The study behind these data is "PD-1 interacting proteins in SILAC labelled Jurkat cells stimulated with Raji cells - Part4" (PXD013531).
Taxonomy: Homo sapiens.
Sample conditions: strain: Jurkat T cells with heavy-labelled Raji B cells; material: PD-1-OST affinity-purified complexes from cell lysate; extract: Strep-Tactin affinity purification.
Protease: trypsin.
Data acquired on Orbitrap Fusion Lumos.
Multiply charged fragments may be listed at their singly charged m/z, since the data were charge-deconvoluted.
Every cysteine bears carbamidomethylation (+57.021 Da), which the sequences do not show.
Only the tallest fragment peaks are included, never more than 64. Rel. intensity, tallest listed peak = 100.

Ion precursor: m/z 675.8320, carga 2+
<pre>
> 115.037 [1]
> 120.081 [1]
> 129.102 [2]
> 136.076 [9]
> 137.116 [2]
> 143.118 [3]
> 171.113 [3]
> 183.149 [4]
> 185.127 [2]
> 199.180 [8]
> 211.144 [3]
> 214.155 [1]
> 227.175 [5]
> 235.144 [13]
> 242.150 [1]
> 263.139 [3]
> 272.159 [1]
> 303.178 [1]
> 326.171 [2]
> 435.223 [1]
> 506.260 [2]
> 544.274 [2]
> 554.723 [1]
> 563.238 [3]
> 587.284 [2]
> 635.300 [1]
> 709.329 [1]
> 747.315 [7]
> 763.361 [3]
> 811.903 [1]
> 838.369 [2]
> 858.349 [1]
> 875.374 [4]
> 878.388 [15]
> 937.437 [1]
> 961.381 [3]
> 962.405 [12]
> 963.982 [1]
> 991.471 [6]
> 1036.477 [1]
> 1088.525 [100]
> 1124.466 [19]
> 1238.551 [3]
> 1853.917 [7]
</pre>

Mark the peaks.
{"185.127": "y1", "272.159": "y2", "435.223": "y3", "506.260": "y4", "635.300": "y5", "763.361": "y6", "878.388": "y7", "991.471": "y8", "1088.525": "y9", "263.139": "b2", "235.144": "a2", "183.149": "int PL-CO", "211.144": "int PL", "326.171": "int PLD", "136.076": "Imm-Y"}

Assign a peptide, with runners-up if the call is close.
{"YVPLDQEAYSR(+10)": "very strong"}

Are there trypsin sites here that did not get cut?
None present.

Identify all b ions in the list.
b2.

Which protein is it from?
Long-chain fatty acid transport protein 4 (SLC27A4, Q6P1M0), residues 625 to 635.